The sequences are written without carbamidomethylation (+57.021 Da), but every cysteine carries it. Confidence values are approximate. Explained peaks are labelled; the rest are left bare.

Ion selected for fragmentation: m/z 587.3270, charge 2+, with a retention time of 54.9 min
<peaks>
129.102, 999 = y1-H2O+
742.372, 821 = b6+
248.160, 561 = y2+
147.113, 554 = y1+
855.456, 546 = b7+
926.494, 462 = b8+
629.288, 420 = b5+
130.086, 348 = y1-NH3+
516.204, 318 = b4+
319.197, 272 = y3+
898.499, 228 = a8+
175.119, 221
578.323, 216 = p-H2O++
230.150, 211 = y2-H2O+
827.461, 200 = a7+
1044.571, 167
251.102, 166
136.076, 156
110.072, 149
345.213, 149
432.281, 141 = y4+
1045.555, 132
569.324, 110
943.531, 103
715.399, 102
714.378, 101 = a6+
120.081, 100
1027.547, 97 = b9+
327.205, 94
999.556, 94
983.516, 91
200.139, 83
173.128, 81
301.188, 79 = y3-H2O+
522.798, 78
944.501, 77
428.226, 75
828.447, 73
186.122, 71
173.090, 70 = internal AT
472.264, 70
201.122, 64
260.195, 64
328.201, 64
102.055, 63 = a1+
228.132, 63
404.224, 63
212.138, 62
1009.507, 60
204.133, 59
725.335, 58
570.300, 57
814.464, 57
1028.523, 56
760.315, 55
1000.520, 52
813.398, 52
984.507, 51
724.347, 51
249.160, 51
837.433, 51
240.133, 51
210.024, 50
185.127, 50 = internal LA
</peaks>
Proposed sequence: ERDDIILATK (99%)
PTMs: none; Formula: C50H88N14O18; Monoisotopic mass: 1172.6401 Da; Error: -0.6 ppm; Share of listed intensity explained: 65%; Backbone bonds with an ion: 6 of 9; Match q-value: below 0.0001; Protein match: NADP-dependent oxidoreductase domain-containing protein (DPMN_070776, A0A9D4BVX2); Measured neutral mass: 1172.639 Da; Residues whose order the peaks leave open: E1-D4

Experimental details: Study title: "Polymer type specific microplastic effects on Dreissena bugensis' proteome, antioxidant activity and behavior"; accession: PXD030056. This one is from Dreissena rostriformis bugensis. Conditions of this sample: material: digestive gland. Enzyme used for proteolysis: trypsin. Instrument for these spectra: Q Exactive HF-X.